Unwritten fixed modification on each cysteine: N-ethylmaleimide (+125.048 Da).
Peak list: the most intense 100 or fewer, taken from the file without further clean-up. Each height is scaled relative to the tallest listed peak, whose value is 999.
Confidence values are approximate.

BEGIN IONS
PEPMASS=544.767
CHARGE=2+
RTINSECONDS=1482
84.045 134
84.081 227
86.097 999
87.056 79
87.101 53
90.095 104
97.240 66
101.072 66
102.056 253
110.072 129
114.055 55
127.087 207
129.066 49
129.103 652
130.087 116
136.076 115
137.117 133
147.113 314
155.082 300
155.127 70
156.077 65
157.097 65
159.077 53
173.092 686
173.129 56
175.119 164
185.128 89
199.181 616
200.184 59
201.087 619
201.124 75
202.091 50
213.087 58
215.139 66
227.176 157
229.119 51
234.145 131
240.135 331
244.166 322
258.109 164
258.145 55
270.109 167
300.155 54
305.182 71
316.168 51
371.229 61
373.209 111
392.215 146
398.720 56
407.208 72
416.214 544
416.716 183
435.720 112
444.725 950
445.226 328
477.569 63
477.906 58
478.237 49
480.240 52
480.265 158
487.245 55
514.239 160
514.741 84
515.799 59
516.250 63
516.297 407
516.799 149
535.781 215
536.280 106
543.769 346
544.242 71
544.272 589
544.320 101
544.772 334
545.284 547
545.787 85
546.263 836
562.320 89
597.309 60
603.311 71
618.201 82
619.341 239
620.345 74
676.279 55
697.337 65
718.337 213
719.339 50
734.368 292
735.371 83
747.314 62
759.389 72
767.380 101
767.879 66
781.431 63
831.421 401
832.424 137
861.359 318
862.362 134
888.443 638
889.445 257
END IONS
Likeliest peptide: AQ[+0.9840]GPDGGLSASK (confident, 98%)
Modified residues: deamidation on Q2; Calculated monoisotopic mass: 1087.5146 Da; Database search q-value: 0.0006; From protein: Nicotinate phosphoribosyltransferase (Naprt, Q9VQX4); Residues: 185-196
Ion assignments: Imm-K-NH3 = 84.081, Imm-L/I = 86.097, Imm-L/I iso1 = 87.101, internal GP-CO = 127.087, y1-H2O = 129.103, y1-NH3 = 130.087, y1 = 147.113, internal GP = 155.082, internal SA = 159.077, a2 = 173.092, internal LS-CO = 173.129, b2 = 201.087, internal LS = 201.124, b2 iso1 = 202.091, internal PD = 213.087, y2 = 234.145, internal GLS-H2O = 240.135, b3 = 258.109, internal GLS = 258.145, internal GPD = 270.109, y3 = 305.182, y4 = 392.215, y9-H2O++ = 407.208, y9++ = 416.214, y9++ iso1 = 416.716, y10-H2O++ = 435.720, y10++ = 444.725, y10++ iso1 = 445.226, y6 = 562.320, y7 = 619.341, y7 iso1 = 620.345, y8 = 734.368, y8 iso1 = 735.371, y9 = 831.421, y9 iso1 = 832.424, y10 = 888.443, y10 iso1 = 889.445

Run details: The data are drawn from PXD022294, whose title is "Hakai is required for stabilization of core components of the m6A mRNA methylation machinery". Organism: Drosophila melanogaster. The sample: strain: S2R+; material: cells; silac mix: Hakai knockdown (heavy) vs lacZ control knockdown (light), forward. enzyme=trypsin. The fragmentation method was HCD, and the measurements were made on Q Exactive Plus.